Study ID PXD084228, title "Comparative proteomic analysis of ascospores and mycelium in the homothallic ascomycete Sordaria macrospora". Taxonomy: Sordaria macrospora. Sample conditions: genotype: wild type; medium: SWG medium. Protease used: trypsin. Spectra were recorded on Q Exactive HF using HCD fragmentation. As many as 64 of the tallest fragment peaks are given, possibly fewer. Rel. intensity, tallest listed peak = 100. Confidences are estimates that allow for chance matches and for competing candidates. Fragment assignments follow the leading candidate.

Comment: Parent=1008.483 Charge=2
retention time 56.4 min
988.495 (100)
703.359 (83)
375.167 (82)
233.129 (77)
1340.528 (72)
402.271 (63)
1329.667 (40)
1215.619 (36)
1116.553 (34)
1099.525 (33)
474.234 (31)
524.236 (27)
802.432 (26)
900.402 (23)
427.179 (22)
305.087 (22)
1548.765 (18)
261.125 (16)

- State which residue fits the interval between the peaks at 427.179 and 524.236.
  The two peaks differ by 97.057; this matches proline (P), residue mass 97.053.

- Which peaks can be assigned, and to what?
  402.271 y4 | 703.359 y7 | 802.432 y8 | 988.495 y10 | 1116.553 y11 | 1215.619 y12 | 1329.667 y13 | 427.179 b4 | 524.236 b5 | 900.402 b8 | 1099.525 y11-NH3 | 233.129 internal PY-CO | 261.125 internal PY | 375.167 internal PYN | 474.234 internal PYNV

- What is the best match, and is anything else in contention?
  (pyro)-QTVDPYNVQGEVGEDGVVK
Assignment confidence: 99%
Other contenders: none found

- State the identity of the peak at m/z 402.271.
  The peak at m/z 402.271 is the ion y4, which here means the last 4 residues (GVVK), charge 1+.

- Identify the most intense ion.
  m/z 988.495 corresponds to y10, i.e. the last 10 residues (GEVGEDGVVK), charge 1+.

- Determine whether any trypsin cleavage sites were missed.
  Zero missed sites.